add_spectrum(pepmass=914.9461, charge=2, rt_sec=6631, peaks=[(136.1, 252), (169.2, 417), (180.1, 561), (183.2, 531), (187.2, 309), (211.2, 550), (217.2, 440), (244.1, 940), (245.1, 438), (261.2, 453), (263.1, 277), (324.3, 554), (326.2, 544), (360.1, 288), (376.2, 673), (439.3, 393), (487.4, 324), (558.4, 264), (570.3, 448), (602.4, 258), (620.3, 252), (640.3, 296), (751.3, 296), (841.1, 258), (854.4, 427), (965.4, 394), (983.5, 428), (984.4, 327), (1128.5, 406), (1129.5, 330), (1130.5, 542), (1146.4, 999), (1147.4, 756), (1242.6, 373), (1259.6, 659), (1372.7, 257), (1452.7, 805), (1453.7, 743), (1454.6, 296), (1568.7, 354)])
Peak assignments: 244.1 (y2), 620.3 (y5), 854.4 (y7), 983.5 (y8), 1146.4 (y9), 1259.6 (y10), 1372.7 (y11), 360.1 (b3), 570.3 (b5), 602.4 (y5-H2O), 217.2 (a2), 136.1 (Imm-Y), 984.4 (y8 isotope), 1147.4 (y9 isotope)
Rank 1: LMDPLLYEYAGTW(+31.99)PK
Match confidence: 0.85
Runners-up: anything else (0.15)
Formula: C86H125N17O25S; Precursor error: +1.3 ppm; Intensity explained: 37%; Bonds covered: 8 of 14; Order taken from the database: L1-D3, Y9-A10, G11-W13, P14-K15

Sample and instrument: This one is from Danio rerio. Recorded for this sample: material: extracellular vesicles. Proteins were cut into peptides with trypsin. The peptide ions were fragmented by HCD; the mass spectrometer was LTQ Orbitrap. Expect fragment mass errors of up to 0.5 m/z.